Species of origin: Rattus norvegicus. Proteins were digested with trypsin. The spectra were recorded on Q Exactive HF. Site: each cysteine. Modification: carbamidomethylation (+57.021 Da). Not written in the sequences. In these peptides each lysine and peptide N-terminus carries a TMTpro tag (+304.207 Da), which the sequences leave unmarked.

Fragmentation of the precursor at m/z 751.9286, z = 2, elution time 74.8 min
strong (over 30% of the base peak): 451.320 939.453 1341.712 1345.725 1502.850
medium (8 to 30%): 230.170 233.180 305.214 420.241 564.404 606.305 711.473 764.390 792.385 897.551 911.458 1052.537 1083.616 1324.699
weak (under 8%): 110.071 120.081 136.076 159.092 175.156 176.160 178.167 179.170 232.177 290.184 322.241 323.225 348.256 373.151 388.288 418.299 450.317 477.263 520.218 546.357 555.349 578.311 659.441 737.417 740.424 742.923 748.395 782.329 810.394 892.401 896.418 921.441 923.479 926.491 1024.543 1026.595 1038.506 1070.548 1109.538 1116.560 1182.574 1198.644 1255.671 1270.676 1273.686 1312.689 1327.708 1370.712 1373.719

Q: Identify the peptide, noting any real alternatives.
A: DGEWFIK
Posterior probability: 0.99
Alternatives: none in contention

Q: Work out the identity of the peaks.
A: 451.320 = y1 +K, 564.404 = y2 +I, 711.473 = y3 +F, 897.551 = y4 +W, 1026.595 = y5 +E, 1083.616 = y6 +G, 420.241 = b1 +D, 477.263 = b2 +G, 606.305 = b3 +E, 792.385 = b4 +W, 939.453 = b5 +F, 1052.537 = b6 +I, 921.441 = b5-18, 578.311 = a3, 764.390 = a4, 911.458 = a5, 1024.543 = a6, 742.923 = prec-18(2+), 1502.850 = prec, 373.151 = GEW internal, 520.218 = GEWF internal, 120.081 = imm F, 159.092 = imm W, 305.214 = tag ion

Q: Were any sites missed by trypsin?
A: There are none.

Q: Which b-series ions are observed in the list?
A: b1, b2, b3, b4, b5 and b6.

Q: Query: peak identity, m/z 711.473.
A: The peak at m/z 711.473 is the ion y3, which here means the last 3 residues (FIK), charge 1+.